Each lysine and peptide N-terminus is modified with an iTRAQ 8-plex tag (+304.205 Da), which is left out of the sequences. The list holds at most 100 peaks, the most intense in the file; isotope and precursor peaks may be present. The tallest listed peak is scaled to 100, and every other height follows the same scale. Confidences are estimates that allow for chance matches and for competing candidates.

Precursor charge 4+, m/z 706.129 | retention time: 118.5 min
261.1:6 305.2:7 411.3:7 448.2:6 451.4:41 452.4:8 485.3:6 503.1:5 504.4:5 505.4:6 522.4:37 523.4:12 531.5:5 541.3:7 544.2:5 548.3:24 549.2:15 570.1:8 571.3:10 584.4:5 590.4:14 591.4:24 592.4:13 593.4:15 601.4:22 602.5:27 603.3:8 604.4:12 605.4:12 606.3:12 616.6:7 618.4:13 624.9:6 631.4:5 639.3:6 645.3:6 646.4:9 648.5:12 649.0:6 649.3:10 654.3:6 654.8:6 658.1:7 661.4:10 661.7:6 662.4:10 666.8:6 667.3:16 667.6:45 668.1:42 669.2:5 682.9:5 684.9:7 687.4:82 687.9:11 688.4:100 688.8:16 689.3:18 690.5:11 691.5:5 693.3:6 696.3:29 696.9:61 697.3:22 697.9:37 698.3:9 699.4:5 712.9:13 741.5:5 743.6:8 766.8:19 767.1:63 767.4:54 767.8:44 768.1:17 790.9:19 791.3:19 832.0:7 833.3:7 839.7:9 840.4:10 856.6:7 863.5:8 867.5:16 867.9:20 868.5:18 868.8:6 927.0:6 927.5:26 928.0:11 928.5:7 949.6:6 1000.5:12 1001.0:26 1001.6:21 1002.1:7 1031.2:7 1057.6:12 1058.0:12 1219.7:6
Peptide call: LGEHN(+0.98)IDVLEGNEQFINAAK at M+1 (more likely than not); alternatively LGEHNIDVLEGN(+0.98)EQFINAAK at M+1 (less likely)
Protein match: Trypsin (P00761)
Residues: 58-77
Protein's organism: Sus scrofa
Precursor neutral mass: 2820.487 Da (M+1 peak)
Peak annotations under the best match: 451.4: y1 | 522.4: y2 | 1001.0: b15^2 | 927.5: b14^2 | 548.3: y7^2 | 593.4: y3 | 523.4: y2 13C | 1058.0: b16^2 | 604.4: b3 | 863.5: b13^2 | 452.4: y1 13C | 856.6: b5 | 949.6: y6-18 | 741.5: b4 | 504.4: y2-18

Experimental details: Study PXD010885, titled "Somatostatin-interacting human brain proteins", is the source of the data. The specimen is from Homo sapiens. The sample: material: brain frontal lobe extract; clinical group: non-dementia postmortem; extract: streptavidin affinity capture eluate with biotinylated somatostatin peptide baits; mixed baits: SST28, SST14, SST14Δ7–10 control. Protease: trypsin. Peptides were fragmented with CID and the spectra were recorded on Orbitrap Fusion ETD. Low-resolution MS/MS; allow 0.5 m/z on fragment masses.